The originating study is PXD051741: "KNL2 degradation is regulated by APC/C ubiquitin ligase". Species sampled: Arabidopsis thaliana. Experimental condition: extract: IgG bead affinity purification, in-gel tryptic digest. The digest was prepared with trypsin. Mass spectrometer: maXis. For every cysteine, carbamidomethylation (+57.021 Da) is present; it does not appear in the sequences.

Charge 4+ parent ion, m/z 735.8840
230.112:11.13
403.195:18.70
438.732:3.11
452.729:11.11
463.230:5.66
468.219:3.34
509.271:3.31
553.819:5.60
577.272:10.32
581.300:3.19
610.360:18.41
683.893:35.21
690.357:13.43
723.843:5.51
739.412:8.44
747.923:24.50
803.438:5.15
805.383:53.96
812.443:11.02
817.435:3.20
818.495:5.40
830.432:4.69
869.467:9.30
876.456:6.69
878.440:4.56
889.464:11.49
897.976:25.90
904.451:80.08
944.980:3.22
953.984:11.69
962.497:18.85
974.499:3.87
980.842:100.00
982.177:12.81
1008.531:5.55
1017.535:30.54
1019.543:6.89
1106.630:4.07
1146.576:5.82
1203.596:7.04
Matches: unidentified
Precursor neutral mass: 2939.507 Da